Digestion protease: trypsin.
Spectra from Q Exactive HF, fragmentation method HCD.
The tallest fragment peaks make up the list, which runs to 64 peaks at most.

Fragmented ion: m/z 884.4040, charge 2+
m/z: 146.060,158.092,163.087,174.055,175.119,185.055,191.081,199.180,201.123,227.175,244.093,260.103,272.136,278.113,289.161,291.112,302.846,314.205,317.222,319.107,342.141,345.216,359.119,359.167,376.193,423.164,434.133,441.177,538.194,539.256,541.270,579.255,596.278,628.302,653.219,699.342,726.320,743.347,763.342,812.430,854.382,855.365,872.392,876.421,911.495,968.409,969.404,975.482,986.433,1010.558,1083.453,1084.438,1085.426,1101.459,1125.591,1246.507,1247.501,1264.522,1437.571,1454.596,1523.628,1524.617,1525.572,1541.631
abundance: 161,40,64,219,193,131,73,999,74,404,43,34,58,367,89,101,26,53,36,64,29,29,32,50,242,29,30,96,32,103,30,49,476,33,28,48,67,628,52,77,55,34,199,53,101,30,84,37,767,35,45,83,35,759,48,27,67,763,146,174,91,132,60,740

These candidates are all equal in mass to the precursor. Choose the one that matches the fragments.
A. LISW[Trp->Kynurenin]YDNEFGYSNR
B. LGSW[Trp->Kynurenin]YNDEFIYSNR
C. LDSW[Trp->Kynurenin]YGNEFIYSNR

Choice A, LISW[Trp->Kynurenin]YDNEFGYSNR.

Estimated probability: 90%
Annotation: y1-NH3 at 158.092; y1 at 175.119; a2 at 199.180; IS internal at 201.123; b2 at 227.175; NE internal at 244.093; SW[Trp->Kynurenin]-H2O internal at 260.103; y2-NH3 at 272.136; SW[Trp->Kynurenin] internal at 278.113; y2 at 289.161; b3 at 314.205; DNE internal at 359.119; y3-NH3 at 359.167; y3 at 376.193; SW[Trp->Kynurenin]Y-H2O internal at 423.164; SW[Trp->Kynurenin]Y internal at 441.177; y4 at 539.256; y5-NH3 at 579.255; y5 at 596.278; y6-NH3 at 726.320; y6 at 743.347; y7-H2O at 854.382; y7-NH3 at 855.365; y7 at 872.392; y8-NH3 at 969.404; y8 at 986.433; y9-H2O at 1083.453; y9-NH3 at 1084.438; y9 at 1101.459; y10-H2O at 1246.507; y10-NH3 at 1247.501; y10 at 1264.522; y11-NH3 at 1437.571; y11 at 1454.596; y12-H2O at 1523.628; y12 at 1541.631